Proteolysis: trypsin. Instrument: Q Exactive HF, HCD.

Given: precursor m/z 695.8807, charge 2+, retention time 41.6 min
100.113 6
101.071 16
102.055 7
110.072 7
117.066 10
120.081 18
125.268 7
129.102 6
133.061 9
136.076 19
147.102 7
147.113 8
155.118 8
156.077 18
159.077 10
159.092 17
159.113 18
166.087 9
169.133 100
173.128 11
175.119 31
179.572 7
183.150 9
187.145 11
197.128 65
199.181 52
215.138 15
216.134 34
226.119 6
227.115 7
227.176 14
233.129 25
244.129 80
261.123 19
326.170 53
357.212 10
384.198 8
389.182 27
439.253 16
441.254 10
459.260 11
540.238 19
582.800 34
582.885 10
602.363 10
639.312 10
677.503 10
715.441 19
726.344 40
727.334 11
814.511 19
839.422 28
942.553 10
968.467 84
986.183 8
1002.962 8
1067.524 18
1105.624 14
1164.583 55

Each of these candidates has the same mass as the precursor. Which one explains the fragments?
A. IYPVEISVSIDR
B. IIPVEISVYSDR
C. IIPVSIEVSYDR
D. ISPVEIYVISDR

B - IIPVEISVYSDR. Matching b and y ions: 1 for A, 10 for B, 8 for C and 1 for D.

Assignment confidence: almost certain, 99%
Peaks accounted for: 102.055 [E immonium]; 136.076 [Y immonium]; 175.119 [y1]; 199.181 [a2]; 227.176 [b2]; 326.170 [internal PVE]; 439.253 [internal IPVE]; 540.238 [y4]; 582.800 [y10^2]; 639.312 [y5]; 726.344 [y6]; 839.422 [y7]; 968.467 [y8]; 1067.524 [y9]; 1164.583 [y10]